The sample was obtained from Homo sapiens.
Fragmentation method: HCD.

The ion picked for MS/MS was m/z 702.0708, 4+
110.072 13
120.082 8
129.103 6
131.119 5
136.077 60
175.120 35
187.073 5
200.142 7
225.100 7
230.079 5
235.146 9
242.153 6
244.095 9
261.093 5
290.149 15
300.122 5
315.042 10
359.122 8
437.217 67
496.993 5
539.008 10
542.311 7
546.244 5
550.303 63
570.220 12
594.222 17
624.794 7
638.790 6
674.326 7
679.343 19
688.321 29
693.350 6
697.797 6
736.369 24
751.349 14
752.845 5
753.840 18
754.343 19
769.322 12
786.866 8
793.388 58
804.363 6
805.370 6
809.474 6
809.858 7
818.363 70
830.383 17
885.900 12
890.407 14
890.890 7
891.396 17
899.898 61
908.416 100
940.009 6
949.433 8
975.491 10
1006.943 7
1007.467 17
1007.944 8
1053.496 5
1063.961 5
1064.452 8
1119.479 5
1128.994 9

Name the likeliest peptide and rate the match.
DAFESKHSC[+57.0215]TLVMEYVDGGELFDR
Chance of being right: 0.99
Other candidates: -

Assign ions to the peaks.
908.416 y8 | 818.363 b14^2 | 437.217 y3 | 550.303 y4 | 899.898 b15^2 | 136.077 Y immonium | 793.388 y7 | 175.120 y1 | 688.321 b12^2 | 736.369 y6 | 679.343 y5 | 754.343 b13^2 isotope | 753.840 b13^2 | 891.396 y8-NH3 | 290.149 y2 | 890.407 y8-H2O | 110.072 H immonium | 244.095 GGE internal | 120.082 F immonium | 949.433 b16^2 | 359.122 DGGE internal | 890.890 b15-H2O^2 | 1006.943 b17^2 | 225.100 HS internal | 809.858 b14-NH3^2 | 638.790 b11^2 | 230.079 DGG internal | 187.073 b2 | 1119.479 b20-H2O^2 | 1063.961 b19^2 | 261.093 ME internal

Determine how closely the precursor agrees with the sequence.
The m/z calculates to 702.0678, so the error is +4.2 ppm.

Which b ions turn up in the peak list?
b2, b11, b12, b13, b14, b15, b16, b17 and b19.

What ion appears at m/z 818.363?
The identity of the m/z 818.363 peak is b14^2: the first 14 residues (DAFESKHSCTLVME), charge 2+.